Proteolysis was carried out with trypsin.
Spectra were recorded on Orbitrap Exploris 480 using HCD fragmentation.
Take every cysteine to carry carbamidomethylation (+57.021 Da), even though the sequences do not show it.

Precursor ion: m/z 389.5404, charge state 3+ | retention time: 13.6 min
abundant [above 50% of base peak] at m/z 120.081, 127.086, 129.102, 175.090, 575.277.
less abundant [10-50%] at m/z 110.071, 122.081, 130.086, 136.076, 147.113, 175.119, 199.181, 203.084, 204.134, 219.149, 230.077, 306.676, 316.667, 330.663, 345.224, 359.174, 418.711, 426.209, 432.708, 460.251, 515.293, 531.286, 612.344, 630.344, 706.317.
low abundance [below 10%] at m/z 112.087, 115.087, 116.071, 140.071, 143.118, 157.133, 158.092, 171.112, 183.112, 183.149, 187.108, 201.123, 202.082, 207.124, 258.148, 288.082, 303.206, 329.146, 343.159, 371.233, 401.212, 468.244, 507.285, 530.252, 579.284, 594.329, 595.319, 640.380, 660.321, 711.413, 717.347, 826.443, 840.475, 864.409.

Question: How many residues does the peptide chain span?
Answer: Number of residues: 11.

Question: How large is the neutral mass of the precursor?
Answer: Neutral mass = 3 × (m/z − 1.00728) = 1165.599 Da.

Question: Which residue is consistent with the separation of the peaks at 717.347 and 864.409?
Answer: They sit 147.062 apart, and that matches phenylalanine (F) (residue mass 147.068).

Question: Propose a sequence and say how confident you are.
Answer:
* DTSDLKGFVGK 0.98

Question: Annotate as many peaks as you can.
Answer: y1-H2O at 129.102; immonium F at 120.081; b7^2+ at 359.174; y1 at 147.113; y1-NH3 at 130.086; b6^2+ at 330.663; y2 at 204.134; b8^2+ at 432.708; b7 at 717.347; y2-NH3 at 187.108; b8 at 864.409; b6 at 660.321; y3 at 303.206

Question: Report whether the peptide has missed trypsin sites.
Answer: The peptide has 1, after K6.

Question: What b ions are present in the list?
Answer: b6, b7 and b8.

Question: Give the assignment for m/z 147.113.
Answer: The peak at m/z 147.113 belongs to y1, i.e. the last residue (K), charge 1+.

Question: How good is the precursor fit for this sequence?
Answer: The error is +1.3 ppm, given a calculated m/z of 389.5399.